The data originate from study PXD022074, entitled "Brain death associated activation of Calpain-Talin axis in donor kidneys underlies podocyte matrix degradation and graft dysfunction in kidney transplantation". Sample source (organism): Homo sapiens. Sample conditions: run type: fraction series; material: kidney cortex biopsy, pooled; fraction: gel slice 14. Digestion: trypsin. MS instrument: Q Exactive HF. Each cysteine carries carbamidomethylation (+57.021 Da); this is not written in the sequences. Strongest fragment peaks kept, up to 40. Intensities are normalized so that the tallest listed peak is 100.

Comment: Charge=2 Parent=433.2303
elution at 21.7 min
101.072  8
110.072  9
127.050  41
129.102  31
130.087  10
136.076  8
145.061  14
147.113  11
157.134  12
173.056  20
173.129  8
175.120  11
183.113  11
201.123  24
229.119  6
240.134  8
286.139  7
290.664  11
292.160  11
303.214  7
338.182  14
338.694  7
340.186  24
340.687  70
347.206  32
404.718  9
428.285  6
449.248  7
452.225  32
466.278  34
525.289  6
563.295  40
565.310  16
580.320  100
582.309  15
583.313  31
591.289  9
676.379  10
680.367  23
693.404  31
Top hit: GDLNYRK
Posterior probability: 99%
PTMs: none
Bonds covered: 6 of 6
From protein: Damage-control phosphatase ARMT1 (ARMT1, Q9H993)
Order not shown by the fragments: none
Ion assignments: [(129.102, "y1-H2O"), (130.087, "y1-NH3"), (136.076, "immonium Y"), (145.061, "a2"), (147.113, "y1"), (173.056, "b2"), (201.123, "int(DL-CO)"), (229.119, "int(DL)"), (286.139, "b3"), (290.664, "y4(2+)"), (303.214, "y2"), (338.694, "y5-NH3(2+)"), (347.206, "y5(2+)"), (404.718, "y6(2+)"), (449.248, "y3-NH3"), (466.278, "y3"), (563.295, "y4-NH3"), (580.320, "y4"), (676.379, "y5-NH3"), (693.404, "y5")]